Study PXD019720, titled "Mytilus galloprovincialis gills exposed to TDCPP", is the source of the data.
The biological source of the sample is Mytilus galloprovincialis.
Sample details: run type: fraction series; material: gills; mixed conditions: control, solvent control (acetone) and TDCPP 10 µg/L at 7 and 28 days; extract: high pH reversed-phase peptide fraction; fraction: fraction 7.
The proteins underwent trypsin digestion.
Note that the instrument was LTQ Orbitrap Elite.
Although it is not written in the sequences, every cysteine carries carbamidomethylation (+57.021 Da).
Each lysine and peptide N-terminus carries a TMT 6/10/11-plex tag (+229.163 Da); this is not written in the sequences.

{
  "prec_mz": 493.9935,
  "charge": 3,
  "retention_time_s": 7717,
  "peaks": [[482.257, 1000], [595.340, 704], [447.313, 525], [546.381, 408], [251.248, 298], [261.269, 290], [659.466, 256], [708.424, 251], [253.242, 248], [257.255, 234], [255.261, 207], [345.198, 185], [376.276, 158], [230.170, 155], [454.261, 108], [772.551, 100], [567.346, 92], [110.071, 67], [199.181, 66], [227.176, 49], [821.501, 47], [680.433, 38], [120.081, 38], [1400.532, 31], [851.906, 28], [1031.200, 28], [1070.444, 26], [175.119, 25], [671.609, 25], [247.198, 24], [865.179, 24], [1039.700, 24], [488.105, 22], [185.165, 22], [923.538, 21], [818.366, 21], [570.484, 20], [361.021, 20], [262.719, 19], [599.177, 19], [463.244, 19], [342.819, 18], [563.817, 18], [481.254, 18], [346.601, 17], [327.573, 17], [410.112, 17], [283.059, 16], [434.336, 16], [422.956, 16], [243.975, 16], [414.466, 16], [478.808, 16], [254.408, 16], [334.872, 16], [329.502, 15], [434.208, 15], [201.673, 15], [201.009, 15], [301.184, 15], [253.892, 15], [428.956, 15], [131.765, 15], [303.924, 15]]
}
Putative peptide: DHLILLVAK
Confidence: high
Modifications: only the fixed ones | Elemental formula: C64[13C]8H124N14[15N]2O16 | Calculated mass: 1478.9590 Da | Error: -0.2 ppm | Bond coverage: 8 of 8 | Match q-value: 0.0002 | Source protein: non-specific protein-tyrosine kinase (MGAL_10B005120, A0A8B6CWM8) | Measured neutral mass: 1478.959 Da
Fragment assignments: 376.276 -> y1 | 447.313 -> y2 | 546.381 -> y3 | 659.466 -> y4 | 772.551 -> y5 | 345.198 -> b1 | 482.257 -> b2 | 595.340 -> b3 | 708.424 -> b4 | 821.501 -> b5 | 454.261 -> a2 | 567.346 -> a3 | 680.433 -> a4 | 199.181 -> LI-CO internal | 227.176 -> LI internal | 110.071 -> imm(H) | 230.170 -> whole tag